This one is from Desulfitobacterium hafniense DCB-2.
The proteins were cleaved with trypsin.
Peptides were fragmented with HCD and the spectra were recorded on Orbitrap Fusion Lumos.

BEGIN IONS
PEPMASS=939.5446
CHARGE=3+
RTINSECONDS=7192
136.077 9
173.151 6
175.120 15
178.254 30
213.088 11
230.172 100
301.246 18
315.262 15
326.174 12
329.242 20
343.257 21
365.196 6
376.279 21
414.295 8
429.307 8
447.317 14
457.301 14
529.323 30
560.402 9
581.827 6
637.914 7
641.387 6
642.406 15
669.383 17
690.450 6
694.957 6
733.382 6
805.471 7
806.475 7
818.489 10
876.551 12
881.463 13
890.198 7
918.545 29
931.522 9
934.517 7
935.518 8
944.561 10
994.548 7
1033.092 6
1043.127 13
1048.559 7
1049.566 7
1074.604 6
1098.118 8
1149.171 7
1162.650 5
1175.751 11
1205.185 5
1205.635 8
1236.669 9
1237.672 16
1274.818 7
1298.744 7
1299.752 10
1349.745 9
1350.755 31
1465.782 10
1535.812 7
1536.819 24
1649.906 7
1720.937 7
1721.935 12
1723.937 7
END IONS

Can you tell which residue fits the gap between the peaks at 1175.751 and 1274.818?
The residue mass of valine (V) is 99.068, which matches the gap of 99.067.

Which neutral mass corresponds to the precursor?
2815.612 Da; that is (m/z − 1.00728) times 3.

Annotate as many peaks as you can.
230.17 intact tag | 376.28 y1 | 329.24 b1 | 301.25 a1 | 669.38 b4-CH4SO | 447.32 y2 | 457.30 b2 | 881.46 b6-CH4SO | 1175.75 y6 | 818.49 y5 | 560.40 y3 | 429.31 a2 | 637.91 y7++ | 994.55 b7-CH4SO | 1274.82 y7 | 733.38 b4

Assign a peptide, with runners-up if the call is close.
(tmt)-VQM(ox)EPDLLEEIVK(tmt)EEIAK(tmt)
Conf.: 99%

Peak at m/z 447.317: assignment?
The annotation at m/z 447.317 is y2, which stands for the last 2 residues (AK), charge 1+.

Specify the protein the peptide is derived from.
Cobalamin synthesis protein P47K (Dhaf_1916, B8FR41), residues 314 to 331.